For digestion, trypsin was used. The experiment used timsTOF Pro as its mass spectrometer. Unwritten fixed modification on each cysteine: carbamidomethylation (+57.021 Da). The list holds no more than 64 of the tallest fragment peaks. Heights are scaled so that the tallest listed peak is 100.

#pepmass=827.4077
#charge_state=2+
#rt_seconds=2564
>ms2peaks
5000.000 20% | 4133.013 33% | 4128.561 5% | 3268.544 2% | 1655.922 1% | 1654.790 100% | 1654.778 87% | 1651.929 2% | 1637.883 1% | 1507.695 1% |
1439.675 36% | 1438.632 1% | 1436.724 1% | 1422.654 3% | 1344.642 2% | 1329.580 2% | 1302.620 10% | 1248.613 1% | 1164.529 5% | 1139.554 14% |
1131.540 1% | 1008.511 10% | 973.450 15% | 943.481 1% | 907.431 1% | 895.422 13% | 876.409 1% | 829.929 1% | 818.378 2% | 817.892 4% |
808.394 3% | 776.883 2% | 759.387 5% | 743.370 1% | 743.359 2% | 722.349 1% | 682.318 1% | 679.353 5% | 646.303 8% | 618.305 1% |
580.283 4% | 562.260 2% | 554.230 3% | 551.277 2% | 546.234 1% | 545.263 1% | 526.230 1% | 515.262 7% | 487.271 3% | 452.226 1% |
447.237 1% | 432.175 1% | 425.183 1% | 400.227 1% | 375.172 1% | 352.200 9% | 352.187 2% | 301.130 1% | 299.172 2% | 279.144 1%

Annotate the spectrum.
352.200 is b3; 452.226 is y4; 515.262 is b4; 580.283 is y5; 618.305 is a5; 646.303 is b5; 679.353 is y6; 759.387 is b6; 776.883 is y13++; 808.394 is y7; 895.422 is y8; 1008.511 is y9; 1139.554 is y10; 1302.620 is y11; 1439.675 is y12

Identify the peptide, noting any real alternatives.
TIHYMISEVQYGGR (0.99)

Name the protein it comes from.
AAA+ ATPase domain-containing protein (EDS130_LOCUS21941, A0A814RSU4, Adineta ricciae), residues 4413 to 4426 (other genes whose proteins hold it: 18).

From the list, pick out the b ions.
b3, b4, b5 and b6.

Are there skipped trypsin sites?
There are none.